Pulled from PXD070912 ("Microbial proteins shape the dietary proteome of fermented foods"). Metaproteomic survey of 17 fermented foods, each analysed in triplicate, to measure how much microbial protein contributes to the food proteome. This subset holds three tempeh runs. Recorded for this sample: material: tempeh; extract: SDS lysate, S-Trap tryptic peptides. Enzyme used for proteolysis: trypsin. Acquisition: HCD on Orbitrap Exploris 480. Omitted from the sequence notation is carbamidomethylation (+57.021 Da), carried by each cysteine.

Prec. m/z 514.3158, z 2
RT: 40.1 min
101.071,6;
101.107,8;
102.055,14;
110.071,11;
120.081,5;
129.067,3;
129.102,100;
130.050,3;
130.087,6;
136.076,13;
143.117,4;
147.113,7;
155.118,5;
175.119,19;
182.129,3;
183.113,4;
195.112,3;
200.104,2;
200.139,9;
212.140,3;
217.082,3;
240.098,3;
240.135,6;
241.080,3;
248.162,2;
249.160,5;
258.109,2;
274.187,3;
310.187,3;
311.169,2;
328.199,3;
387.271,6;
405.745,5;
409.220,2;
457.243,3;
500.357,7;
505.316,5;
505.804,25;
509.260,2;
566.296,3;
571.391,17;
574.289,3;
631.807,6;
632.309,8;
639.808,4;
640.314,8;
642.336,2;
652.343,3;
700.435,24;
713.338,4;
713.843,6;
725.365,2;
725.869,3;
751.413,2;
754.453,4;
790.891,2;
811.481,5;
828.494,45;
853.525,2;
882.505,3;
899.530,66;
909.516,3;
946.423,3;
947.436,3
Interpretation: KAQEALLVR
Assignment confidence: 99%
Mass error: -1.5 ppm; Share of listed intensity explained: 54%; Backbone bonds with an ion: 8 of 8; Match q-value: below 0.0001
Matched peaks:
* 101.071 = imm Q
* 101.107 = a1
* 102.055 = imm E
* 175.119 = y1
* 182.129 = b2-H2O
* 183.113 = b2-NH3
* 200.104 = internal-AQ
* 200.139 = b2
* 240.098 = internal-QE-H2O
* 258.109 = internal-QE
* 274.187 = y2
* 310.187 = b3-H2O
* 311.169 = b3-NH3
* 328.199 = b3
* 387.271 = y3
* 405.745 = y7-H2O++
* 457.243 = b4
* 500.357 = y4
* 505.316 = parent-H2O++
* 505.804 = parent-NH3++
* 571.391 = y5
* 700.435 = y6
* 754.453 = b7
* 828.494 = y7
* 853.525 = b8
* 882.505 = y8-NH3
* 899.530 = y8